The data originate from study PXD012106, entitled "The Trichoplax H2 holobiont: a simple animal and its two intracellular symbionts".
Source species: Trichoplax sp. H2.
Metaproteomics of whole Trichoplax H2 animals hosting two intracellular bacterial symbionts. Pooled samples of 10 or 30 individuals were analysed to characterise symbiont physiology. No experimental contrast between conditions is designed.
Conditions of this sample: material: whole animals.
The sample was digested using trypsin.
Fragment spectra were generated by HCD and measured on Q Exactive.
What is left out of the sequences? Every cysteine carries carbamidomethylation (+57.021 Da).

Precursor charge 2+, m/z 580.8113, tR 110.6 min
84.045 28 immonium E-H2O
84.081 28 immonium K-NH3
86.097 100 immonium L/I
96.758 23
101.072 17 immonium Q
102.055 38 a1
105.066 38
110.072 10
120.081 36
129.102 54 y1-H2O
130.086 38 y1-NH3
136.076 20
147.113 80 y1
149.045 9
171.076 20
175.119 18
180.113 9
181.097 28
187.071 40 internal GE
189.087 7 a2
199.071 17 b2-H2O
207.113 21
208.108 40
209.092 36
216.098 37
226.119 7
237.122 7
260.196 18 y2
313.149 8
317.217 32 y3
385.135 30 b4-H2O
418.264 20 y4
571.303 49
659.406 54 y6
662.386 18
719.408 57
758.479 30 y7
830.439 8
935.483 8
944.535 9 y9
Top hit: ESGEVLQTGLK (prob. 0.99)
PTMs: none
Monoisotopic mass: 1159.6085 Da
Backbone bonds with an ion: 7 of 10
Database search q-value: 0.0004
Measured neutral mass: 1159.608 Da